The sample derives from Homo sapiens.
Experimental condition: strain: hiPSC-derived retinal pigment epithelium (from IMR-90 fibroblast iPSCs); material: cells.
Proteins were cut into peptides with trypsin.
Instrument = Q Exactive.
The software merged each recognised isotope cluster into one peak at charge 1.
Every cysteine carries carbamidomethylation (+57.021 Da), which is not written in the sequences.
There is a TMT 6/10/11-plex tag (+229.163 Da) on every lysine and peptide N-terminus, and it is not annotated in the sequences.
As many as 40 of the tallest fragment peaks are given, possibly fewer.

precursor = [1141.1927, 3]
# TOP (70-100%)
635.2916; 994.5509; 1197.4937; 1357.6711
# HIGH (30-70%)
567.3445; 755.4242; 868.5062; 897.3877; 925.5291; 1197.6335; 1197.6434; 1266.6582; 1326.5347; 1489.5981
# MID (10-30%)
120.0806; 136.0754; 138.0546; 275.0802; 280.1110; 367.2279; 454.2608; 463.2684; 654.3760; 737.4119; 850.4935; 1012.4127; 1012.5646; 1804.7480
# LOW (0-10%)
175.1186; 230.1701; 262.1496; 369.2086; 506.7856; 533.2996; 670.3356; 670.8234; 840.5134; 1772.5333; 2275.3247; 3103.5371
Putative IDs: {"HSLSTLGSANCFLDSLYEGQDFDCNVSR": "99%"}
Elemental formula: C142[13C]4H222N39[15N]O51S2; Precursor mass error: +0.3 ppm; Cleavages seen: 19 of 27; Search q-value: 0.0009; From protein: Heat shock 70 kDa protein 14 (HSPA14, Q0VDF9); Location: 270-297; Species: Homo sapiens
Peak identities:
120.0806 Imm-F
136.0754 Imm-Y
175.1186 y1
230.1701 intact tag
262.1496 y2
275.0802 int(NC)
367.2279 b1
369.2086 b5-18^2+
454.2608 b2
463.2684 b7^2+
506.7856 b8^2+
533.2996 b9-18^2+
567.3445 b3
635.2916 y5
654.3760 b4
670.3356 b11-18^2+
670.8234 b11-17^2+
737.4119 b5-18
755.4242 b5
840.5134 a6
850.4935 b6-18
868.5062 b6
897.3877 y7
925.5291 b7
994.5509 b8-18
1012.4127 y8
1012.5646 b8
1197.4937 y10
1197.6434 b10
1326.5347 y11
1357.6711 b11
1489.5981 y12
1804.7480 y15